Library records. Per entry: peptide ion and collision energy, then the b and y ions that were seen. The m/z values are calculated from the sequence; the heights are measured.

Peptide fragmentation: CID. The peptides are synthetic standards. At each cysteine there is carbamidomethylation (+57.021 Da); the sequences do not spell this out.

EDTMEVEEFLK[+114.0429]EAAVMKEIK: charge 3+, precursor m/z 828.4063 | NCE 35
<peak mz="245.077" i="1"/> [b2]
<peak mz="260.197" i="6"/> [y2]
<peak mz="346.124" i="3"/> [b3]
<peak mz="374.225" i="2"/> [y6++]
<peak mz="389.239" i="3"/> [y3]
<peak mz="409.744" i="1"/> [y7++]
<peak mz="445.262" i="3"/> [y8++]
<peak mz="477.165" i="1"/> [b4]
<peak mz="509.784" i="3"/> [y9++]
<peak mz="517.334" i="3"/> [y4]
<peak mz="606.208" i="4"/> [b5]
<peak mz="630.853" i="9"/> [y10++]
<peak mz="648.375" i="8"/> [y5]
<peak mz="687.395" i="16"/> [y11++]
<peak mz="705.276" i="4"/> [b6]
<peak mz="733.329" i="2"/> [b11++]
<peak mz="747.443" i="51"/> [y6]
<peak mz="760.929" i="19"/> [y12++]
<peak mz="797.851" i="4"/> [b12++]
<peak mz="818.480" i="7"/> [y7]
<peak mz="868.888" i="1"/> [b14++]
<peak mz="889.518" i="64"/> [y8]
<peak mz="918.422" i="2"/> [b15++]
<peak mz="939.506" i="68"/> [y15++]
<peak mz="963.361" i="2"/> [b8]
<peak mz="983.942" i="2"/> [b16++]
<peak mz="1004.027" i="100"/> [y16++]
<peak mz="1018.560" i="6"/> [y9]
<peak mz="1047.990" i="2"/> [b17++]
<peak mz="1069.547" i="36"/> [y17++]
<peak mz="1110.430" i="2"/> [b9]
<peak mz="1112.511" i="15"/> [b18++]
<peak mz="1120.071" i="29"/> [y18++]
<peak mz="1169.053" i="6"/> [b19++]
<peak mz="1177.585" i="3"/> [y19++]
<peak mz="1223.514" i="1"/> [b10]
<peak mz="1260.698" i="2"/> [y10]
<peak mz="1520.850" i="1"/> [y12]

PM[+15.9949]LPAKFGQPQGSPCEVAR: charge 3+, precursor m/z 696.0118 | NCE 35
<peak mz="245.095" i="11"/> [b2]
<peak mz="246.156" i="2"/> [y2]
<peak mz="345.224" i="2"/> [y3]
<peak mz="358.180" i="18"/> [b3]
<peak mz="366.179" i="3"/> [y6++]
<peak mz="409.695" i="1"/> [y7++]
<peak mz="438.206" i="2"/> [y8++]
<peak mz="474.267" i="2"/> [y4]
<peak mz="493.760" i="3"/> [b9++]
<peak mz="526.269" i="5"/> [b5]
<peak mz="542.286" i="13"/> [b10++]
<peak mz="550.761" i="78"/> [y10++]
<peak mz="606.316" i="10"/> [b11++]
<peak mz="614.791" i="4"/> [y11++]
<peak mz="634.298" i="4"/> [y5]
<peak mz="643.301" i="2"/> [y12++]
<peak mz="654.364" i="3"/> [b6]
<peak mz="678.342" i="18"/> [b13++]
<peak mz="726.869" i="2"/> [b14++]
<peak mz="731.350" i="23"/> [y6]
<peak mz="780.883" i="2"/> [y14++]
<peak mz="801.433" i="2"/> [b7]
<peak mz="816.402" i="2"/> [y15++]
<peak mz="818.383" i="8"/> [y7]
<peak mz="858.454" i="3"/> [b8]
<peak mz="864.928" i="100"/> [y16++]
<peak mz="871.405" i="2"/> [b16++]
<peak mz="875.404" i="25"/> [y8]
<peak mz="920.940" i="1"/> [b17++]
<peak mz="921.470" i="69"/> [y17++]
<peak mz="956.458" i="1"/> [b18++]
<peak mz="986.513" i="35"/> [b9]
<peak mz="994.988" i="7"/> [y18++]
<peak mz="1003.463" i="4"/> [y9]
<peak mz="1100.515" i="19"/> [y10]

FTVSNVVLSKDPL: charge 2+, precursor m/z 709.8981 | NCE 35
<peak mz="229.155" i="29"/> [y2]
<peak mz="344.182" i="11"/> [y3]
<peak mz="472.277" i="15"/> [y4]
<peak mz="559.309" i="24"/> [y5]
<peak mz="585.840" i="4"/> [y11++]
<peak mz="595.824" i="13"/> [b11++]
<peak mz="636.364" i="3"/> [y12++]
<peak mz="644.351" i="11"/> [b12++]
<peak mz="648.335" i="7"/> [b6]
<peak mz="672.393" i="17"/> [y6]
<peak mz="747.404" i="4"/> [b7]
<peak mz="771.461" i="24"/> [y7]
<peak mz="860.488" i="7"/> [b8]
<peak mz="870.529" i="4"/> [y8]
<peak mz="947.520" i="6"/> [b9]
<peak mz="984.572" i="4"/> [y9]
<peak mz="1071.604" i="8"/> [y10]
<peak mz="1075.615" i="15"/> [b10]
<peak mz="1170.673" i="3"/> [y11]
<peak mz="1190.642" i="100"/> [b11]

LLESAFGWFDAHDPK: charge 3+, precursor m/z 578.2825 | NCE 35
<peak mz="227.175" i="8"/> [b2]
<peak mz="244.166" i="7"/> [y2]
<peak mz="356.218" i="1"/> [b3]
<peak mz="514.287" i="1"/> [b5]
<peak mz="536.746" i="2"/> [y9++]
<peak mz="610.280" i="4"/> [y10++]
<peak mz="645.799" i="3"/> [y11++]
<peak mz="689.315" i="14"/> [y12++]
<peak mz="745.341" i="17"/> [b13++]
<peak mz="753.836" i="100"/> [y13++]
<peak mz="810.378" i="9"/> [y14++]
<peak mz="829.384" i="1"/> [y7]

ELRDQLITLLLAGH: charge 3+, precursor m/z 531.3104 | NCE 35
<peak mz="156.077" i="8"/> [y1]
<peak mz="199.113" i="2"/> [y4++]
<peak mz="213.098" i="14"/> [y2]
<peak mz="243.134" i="4"/> [b2]
<peak mz="284.135" i="41"/> [y3]
<peak mz="312.197" i="5"/> [y6++]
<peak mz="362.721" i="27"/> [y7++]
<peak mz="378.206" i="11"/> [b6++]
<peak mz="397.219" i="92"/> [y4]
<peak mz="399.235" i="5"/> [b3]
<peak mz="419.263" i="9"/> [y8++]
<peak mz="434.748" i="59"/> [b7++]
<peak mz="475.805" i="18"/> [y9++]
<peak mz="485.272" i="39"/> [b8++]
<peak mz="510.303" i="91"/> [y5]
<peak mz="514.262" i="24"/> [b4]
<peak mz="541.814" i="44"/> [b9++]
<peak mz="597.348" i="2"/> [y11++]
<peak mz="598.356" i="87"/> [b10++]
<peak mz="623.388" i="28"/> [y6]
<peak mz="642.321" i="4"/> [b5]
<peak mz="654.898" i="100"/> [b11++]
<peak mz="690.417" i="62"/> [b12++]
<peak mz="718.927" i="12"/> [b13++]
<peak mz="724.435" i="65"/> [y7]
<peak mz="755.405" i="16"/> [b6]
<peak mz="837.519" i="6"/> [y8]
<peak mz="868.489" i="14"/> [b7]
<peak mz="969.536" i="6"/> [b8]
<peak mz="1082.620" i="3"/> [b9]
<peak mz="1195.704" i="1"/> [b10]

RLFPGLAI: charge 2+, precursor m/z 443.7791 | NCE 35
<peak mz="132.102" i="9"/> [y1]
<peak mz="203.139" i="22"/> [y2]
<peak mz="270.192" i="2"/> [b2]
<peak mz="342.713" i="10"/> [b6++]
<peak mz="378.232" i="100"/> [b7++]
<peak mz="417.261" i="23"/> [b3]
<peak mz="470.297" i="28"/> [y5]
<peak mz="571.335" i="2"/> [b5]
<peak mz="617.366" i="2"/> [y6]
<peak mz="684.419" i="56"/> [b6]
<peak mz="755.456" i="86"/> [b7]